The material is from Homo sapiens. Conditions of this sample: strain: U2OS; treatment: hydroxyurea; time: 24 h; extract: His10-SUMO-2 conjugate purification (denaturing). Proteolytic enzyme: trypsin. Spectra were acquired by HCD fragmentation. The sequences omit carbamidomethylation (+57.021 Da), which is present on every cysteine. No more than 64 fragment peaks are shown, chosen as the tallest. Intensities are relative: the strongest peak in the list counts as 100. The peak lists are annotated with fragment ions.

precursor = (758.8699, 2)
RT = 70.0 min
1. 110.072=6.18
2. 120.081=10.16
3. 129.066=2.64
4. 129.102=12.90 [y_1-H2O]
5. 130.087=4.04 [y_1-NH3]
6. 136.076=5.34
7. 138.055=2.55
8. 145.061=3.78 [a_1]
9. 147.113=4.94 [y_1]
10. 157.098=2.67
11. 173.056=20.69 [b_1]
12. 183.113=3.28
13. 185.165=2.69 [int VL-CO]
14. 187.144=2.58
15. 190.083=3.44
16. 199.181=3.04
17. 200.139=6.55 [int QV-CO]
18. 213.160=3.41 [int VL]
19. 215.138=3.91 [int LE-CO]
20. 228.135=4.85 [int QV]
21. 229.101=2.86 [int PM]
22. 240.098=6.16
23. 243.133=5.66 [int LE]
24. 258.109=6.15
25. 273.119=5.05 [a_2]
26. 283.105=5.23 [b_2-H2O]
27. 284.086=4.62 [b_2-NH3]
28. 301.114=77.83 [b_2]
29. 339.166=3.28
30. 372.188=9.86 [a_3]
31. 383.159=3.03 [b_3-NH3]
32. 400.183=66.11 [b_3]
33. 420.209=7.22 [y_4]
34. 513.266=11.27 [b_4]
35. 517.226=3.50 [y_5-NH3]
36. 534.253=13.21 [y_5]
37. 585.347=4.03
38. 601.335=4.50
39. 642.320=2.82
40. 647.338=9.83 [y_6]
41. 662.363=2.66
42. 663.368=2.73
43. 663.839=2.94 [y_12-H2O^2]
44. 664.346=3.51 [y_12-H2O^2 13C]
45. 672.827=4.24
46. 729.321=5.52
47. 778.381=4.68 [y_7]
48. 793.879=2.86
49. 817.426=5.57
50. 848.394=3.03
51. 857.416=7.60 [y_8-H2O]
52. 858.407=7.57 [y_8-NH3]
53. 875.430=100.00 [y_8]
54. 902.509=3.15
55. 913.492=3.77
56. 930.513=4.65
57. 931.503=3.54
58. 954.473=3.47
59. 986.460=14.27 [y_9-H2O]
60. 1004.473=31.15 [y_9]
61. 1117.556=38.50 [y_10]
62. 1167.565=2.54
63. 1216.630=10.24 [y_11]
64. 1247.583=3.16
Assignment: (carb)-EQVLEPMLNGTDK, near certain
Monoisotopic mass: 1515.7239 Da; Error: +0.9 ppm; Intensity explained: 81%; Bond coverage: 10 of 12; Protein match: DNA topoisomerase 2-beta (TOP2B, Q02880); Taxon: Homo sapiens; Neutral mass: 1515.725 Da; Order not shown by the fragments: G10-D12